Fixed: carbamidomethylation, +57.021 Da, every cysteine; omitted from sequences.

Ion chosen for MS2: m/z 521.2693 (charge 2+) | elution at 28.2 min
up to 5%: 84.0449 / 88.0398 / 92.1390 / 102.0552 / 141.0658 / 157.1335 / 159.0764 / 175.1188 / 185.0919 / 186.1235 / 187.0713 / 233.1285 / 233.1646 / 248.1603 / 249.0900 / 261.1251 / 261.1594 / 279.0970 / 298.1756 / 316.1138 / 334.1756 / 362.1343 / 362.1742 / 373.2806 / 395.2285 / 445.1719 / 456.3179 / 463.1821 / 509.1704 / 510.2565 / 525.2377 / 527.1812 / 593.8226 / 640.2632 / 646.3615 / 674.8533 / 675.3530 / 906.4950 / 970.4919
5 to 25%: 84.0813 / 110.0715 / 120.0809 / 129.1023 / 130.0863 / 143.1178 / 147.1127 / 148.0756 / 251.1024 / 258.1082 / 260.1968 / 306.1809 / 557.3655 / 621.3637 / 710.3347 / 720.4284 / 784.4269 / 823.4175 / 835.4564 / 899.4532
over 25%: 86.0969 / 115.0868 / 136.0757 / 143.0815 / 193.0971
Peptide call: AADYTM[+15.9949]LIK 0.99
Share of listed intensity explained: 71%; Cleavages seen: 7 of 8; Organism: Coprothermobacter proteolyticus; Observed mass: 1040.524 Da; Order taken from the database: T5-M6
Marked peaks: 84.08 = imm. K-NH3 | 86.10 = imm. L/I | 88.04 = imm. D | 115.09 = a2 | 129.10 = y1-H2O | 130.09 = y1-NH3 | 136.08 = imm. Y | 143.08 = b2 | 147.11 = y1 | 159.08 = internal AD-CO | 187.07 = internal AD | 249.09 = internal TM[+15.9949] | 251.10 = internal DY-CO | 258.11 = b3 | 260.20 = y2 | 261.13 = internal M[+15.9949]L | 279.10 = internal DY | 362.17 = internal TM[+15.9949]L | 373.28 = y3 | 456.32 = y4-CH4SO | 525.24 = internal YTM[+15.9949]L | 527.18 = internal DYTM[+15.9949] | 557.37 = y5-CH4SO | 621.36 = y5 | 720.43 = y6-CH4SO | 784.43 = y6 | 835.46 = y7-CH4SO | 899.45 = y7 | 906.50 = y8-CH4SO | 970.49 = y8

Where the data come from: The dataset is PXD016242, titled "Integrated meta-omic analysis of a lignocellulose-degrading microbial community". Sample details: organism: SEM1b microbial consortium (Ruminiclostridium thermocellum, Coprothermobacter proteolyticus, Methanothermobacter thermautotrophicus and others); material: cells from culture; medium: spruce cellulose medium; time: 23 h. The proteins had been digested by trypsin. The mass spectrometer used was Q Exactive, with HCD as the fragmentation method.